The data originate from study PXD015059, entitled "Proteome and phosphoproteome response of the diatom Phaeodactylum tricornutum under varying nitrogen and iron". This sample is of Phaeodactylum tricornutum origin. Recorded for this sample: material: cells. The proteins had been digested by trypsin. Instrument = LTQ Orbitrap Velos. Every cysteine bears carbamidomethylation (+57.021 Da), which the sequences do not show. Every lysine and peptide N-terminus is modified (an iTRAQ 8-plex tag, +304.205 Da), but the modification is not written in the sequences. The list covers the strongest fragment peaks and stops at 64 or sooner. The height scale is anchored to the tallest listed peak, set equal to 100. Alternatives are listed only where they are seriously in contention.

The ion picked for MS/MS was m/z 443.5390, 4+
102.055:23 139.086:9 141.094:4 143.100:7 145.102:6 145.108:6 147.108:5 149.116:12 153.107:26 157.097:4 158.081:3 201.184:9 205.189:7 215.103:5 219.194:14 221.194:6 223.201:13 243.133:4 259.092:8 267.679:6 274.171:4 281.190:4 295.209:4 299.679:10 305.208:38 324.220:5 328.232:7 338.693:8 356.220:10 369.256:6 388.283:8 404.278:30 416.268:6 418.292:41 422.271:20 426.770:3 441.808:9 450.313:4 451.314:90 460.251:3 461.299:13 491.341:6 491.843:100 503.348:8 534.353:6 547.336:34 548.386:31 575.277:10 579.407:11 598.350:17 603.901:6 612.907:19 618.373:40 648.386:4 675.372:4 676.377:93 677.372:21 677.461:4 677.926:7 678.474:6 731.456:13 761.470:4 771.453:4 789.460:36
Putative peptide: LEEIVKK
Assignment confidence: high
Mods: only the fixed ones
Chemical formula: C60[13C]21H143N18[15N]3O21
Calculated monoisotopic mass: 1770.1383 Da
Explained intensity: 56%
Backbone bonds with an ion: 6 of 6
From protein: Transaldolase (PTTT1_LOCUS7228, A0A8J9X1Q8)
Protein's organism: Phaeodactylum tricornutum
Neutral mass: 1770.127 Da
Ion assignments:
y1 +K 451.31
y2+++ +K 295.21
y3++ +V 491.84
y3+++ 328.23
y4++ +I 548.39
y5++ +E 612.91
b1 +L 418.29
b2 +E 547.34
b3 +E 676.38
b4 +I 789.46
y5-H2O++ 603.90
b4-H2O 771.45
a3 648.39
a4 761.47
internal EI 243.13
internal EE 259.09
immonium E 102.06
intact tag 305.21